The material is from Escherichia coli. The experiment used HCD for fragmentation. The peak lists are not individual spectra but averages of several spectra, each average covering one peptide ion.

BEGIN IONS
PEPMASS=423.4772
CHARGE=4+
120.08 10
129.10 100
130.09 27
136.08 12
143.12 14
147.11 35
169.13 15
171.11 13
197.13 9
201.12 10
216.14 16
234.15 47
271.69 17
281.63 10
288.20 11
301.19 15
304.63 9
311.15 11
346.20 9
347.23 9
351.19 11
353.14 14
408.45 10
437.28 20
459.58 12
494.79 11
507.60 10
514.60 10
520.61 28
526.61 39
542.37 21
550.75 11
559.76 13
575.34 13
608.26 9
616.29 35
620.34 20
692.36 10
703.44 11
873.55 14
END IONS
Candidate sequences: {"LGSGHGGHN[+0.9840]GLKDIISK": "very high"}
PTMs: deamidation on N9; Chemical formula: C72H119N23O24; Calculated mass: 1689.8798 Da; Order taken from the database: S3-G4, G6-H8, G10-L11
Peak labels:
129.10  y1-H2O
130.09  y1-NH3
143.12  a2
147.11  y1
171.11  b2
201.12  internal-IS
216.14  y2-H2O
234.15  y2
347.23  y3
437.28  y8(2+)
459.58  y13(3+)
494.79  y9(2+)
507.60  y15(3+)
526.61  y16(3+)
575.34  y5
616.29  b13(2+)
620.34  y12(2+)
703.44  y6
873.55  y8